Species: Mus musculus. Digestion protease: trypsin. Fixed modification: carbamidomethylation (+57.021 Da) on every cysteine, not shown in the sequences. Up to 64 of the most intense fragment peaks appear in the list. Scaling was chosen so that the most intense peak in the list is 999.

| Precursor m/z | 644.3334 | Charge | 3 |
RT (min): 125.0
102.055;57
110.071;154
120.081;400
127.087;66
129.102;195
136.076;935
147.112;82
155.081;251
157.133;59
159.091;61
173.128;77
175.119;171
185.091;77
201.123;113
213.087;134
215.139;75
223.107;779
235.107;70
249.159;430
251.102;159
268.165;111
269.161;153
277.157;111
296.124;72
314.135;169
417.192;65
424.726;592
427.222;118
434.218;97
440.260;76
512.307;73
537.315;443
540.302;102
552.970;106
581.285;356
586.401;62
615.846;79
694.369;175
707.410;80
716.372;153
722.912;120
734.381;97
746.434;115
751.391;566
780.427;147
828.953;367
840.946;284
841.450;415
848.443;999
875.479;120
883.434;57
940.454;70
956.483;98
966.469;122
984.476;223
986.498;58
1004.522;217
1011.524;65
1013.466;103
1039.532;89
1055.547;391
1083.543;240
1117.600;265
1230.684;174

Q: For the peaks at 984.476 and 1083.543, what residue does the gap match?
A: Spacing 99.067 -> valine (V), residue mass 99.068.

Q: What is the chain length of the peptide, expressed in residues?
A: Its length is 16 residues.

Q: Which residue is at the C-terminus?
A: R, arginine.

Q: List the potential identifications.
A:
1) SYSFLRETVPGIFCVR - near certain

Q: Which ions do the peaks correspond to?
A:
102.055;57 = E immonium
110.071;154 = ?
120.081;400 = F immonium
127.087;66 = PG-CO internal
129.102;195 = ?
136.076;935 = Y immonium
147.112;82 = ?
155.081;251 = PG internal
157.133;59 = ?
159.091;61 = ?
173.128;77 = TV-CO internal
175.119;171 = y1
185.091;77 = ?
201.123;113 = TV internal
213.087;134 = ?
215.139;75 = ?
223.107;779 = a2
235.107;70 = SF internal
249.159;430 = ?
251.102;159 = b2
268.165;111 = PGI internal
269.161;153 = ?
277.157;111 = ?
296.124;72 = ?
314.135;169 = ?
417.192;65 = y3-NH3
424.726;592 = y7++
427.222;118 = ?
434.218;97 = y3
440.260;76 = ?
512.307;73 = ?
537.315;443 = ?
540.302;102 = ?
552.970;106 = ?
581.285;356 = y4
586.401;62 = ?
615.846;79 = ?
694.369;175 = y5
707.410;80 = ?
716.372;153 = ?
722.912;120 = ?
734.381;97 = ?
746.434;115 = ?
751.391;566 = y6
780.427;147 = ?
828.953;367 = ?
840.946;284 = y14++
841.450;415 = y14++ isotope
848.443;999 = y7
875.479;120 = ?
883.434;57 = b7
940.454;70 = ?
956.483;98 = a8
966.469;122 = b8-H2O
984.476;223 = b8
986.498;58 = ?
1004.522;217 = ?
1011.524;65 = ?
1013.466;103 = ?
1039.532;89 = ?
1055.547;391 = a9
1083.543;240 = b9
1117.600;265 = ?
1230.684;174 = ?
Probably mixed in: YLPDTLLLEECGLLRK [z=3] - 147.112 (y1), 277.157 (b2), 586.401 (y5), 746.434 (y6), 875.479 (y7), 1004.522 (y8), 1117.600 (y9), 1230.684 (y10)